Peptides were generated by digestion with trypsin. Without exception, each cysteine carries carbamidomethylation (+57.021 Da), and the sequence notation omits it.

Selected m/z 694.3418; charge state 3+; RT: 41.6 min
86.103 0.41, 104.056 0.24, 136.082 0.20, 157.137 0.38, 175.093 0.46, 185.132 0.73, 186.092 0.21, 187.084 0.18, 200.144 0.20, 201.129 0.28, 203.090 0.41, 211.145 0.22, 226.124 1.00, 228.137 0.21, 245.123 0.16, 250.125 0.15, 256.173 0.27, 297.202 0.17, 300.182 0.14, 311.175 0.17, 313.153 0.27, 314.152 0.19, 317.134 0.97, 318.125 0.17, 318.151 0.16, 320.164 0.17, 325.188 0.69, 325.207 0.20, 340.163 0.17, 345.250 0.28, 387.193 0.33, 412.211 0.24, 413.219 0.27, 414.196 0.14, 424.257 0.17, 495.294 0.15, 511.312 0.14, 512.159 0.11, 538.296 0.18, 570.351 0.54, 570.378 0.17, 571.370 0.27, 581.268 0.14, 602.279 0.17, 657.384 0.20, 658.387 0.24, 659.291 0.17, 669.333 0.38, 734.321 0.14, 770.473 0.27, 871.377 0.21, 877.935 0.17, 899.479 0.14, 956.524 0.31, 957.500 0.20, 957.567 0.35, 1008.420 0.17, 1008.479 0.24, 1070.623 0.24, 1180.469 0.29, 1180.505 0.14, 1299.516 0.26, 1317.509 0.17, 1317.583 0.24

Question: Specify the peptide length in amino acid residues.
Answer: Number of residues: 19.

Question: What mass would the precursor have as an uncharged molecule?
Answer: Neutral mass: 2080.004 Da; formula: (m/z − 1.00728) × 3.

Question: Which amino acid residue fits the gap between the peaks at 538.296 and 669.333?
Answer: Measured gap 131.037 versus residue mass 131.040: a match to methionine (M).

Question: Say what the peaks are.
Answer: b(2) = 185.13; internal PLN = 325.19; y(5) = 669.33; a(2) = 157.14; b(3) = 256.17; y(11)-H2O = 1299.52; immonium M = 104.06; y(8) = 1008.48; y(11) = 1317.58; y(7) = 871.38; y(4) = 538.30; y(11)++ = 659.29; b(5) = 424.26; y(15)++ = 877.94; y(2)-NH3 = 245.12; y(10) = 1180.51

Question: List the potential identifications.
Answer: ALAAPLNIHGDHSDMYLSR 99%

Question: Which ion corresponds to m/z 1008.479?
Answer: The annotation at m/z 1008.479 is y(8), which stands for the last 8 residues (HSDMYLSR), charge 1+.

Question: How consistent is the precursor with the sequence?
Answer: The m/z should be 694.3459 in theory, so the error is -6.0 ppm.

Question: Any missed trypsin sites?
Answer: No missed cleavages.